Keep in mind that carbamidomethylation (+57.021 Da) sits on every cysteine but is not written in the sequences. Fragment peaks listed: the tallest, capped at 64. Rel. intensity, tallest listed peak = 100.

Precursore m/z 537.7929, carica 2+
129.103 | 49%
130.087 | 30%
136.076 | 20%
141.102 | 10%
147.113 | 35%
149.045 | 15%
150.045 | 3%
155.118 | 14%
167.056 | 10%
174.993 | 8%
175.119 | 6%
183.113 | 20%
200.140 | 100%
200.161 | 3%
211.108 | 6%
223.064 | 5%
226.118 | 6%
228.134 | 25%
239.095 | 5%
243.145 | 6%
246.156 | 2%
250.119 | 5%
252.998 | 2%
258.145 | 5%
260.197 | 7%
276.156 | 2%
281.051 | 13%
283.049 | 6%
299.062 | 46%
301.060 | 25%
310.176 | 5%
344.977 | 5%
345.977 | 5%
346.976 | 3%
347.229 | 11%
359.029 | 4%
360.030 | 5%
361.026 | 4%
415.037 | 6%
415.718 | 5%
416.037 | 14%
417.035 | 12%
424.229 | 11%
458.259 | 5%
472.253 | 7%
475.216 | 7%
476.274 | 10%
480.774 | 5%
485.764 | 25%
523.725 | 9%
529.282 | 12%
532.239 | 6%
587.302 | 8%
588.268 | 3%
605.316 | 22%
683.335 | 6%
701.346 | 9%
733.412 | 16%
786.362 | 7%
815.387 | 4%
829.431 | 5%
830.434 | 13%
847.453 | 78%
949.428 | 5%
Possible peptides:
1. NINKEESLK, confident
Theoretical neutral mass: 1073.5717 Da
Error: -0.4 ppm
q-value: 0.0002
Protein match: Uncharacterized protein (CD630_08420, Q18A38)
Position in protein: 66-74
Organism: Clostridioides difficile
Measured neutral mass: 1073.571 Da
Residues the ladder does not order: none
Fragment matches: 147.113 is y1+; 260.197 is y2+; 347.229 is y3+; 476.274 is y4+; 605.316 is y5+; 733.412 is y6+; 847.453 is y7+; 424.229 is y7++; 480.774 is y8++; 228.134 is b2+; 815.387 is b7+; 129.103 is y1-H2O+; 130.087 is y1-NH3+; 458.259 is y4-H2O+; 587.302 is y5-H2O+; 830.434 is y7-NH3+; 415.718 is y7-NH3++; 472.253 is y8-NH3++; 211.108 is b2-NH3+; 200.140 is a2+; 529.282 is parent-NH3++; 243.145 is internal NK; 258.145 is internal KE

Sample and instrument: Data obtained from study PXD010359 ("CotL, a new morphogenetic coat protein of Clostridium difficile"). This sample is of Clostridioides difficile 630 origin. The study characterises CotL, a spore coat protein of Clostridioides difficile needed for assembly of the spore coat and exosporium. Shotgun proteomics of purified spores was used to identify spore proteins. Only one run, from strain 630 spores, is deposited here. Sample details: strain: 630; material: spores; extract: total spore proteins, urea 8 M. Protease: trypsin. The mass spectrometer used was Q Exactive HF, with HCD as the fragmentation method.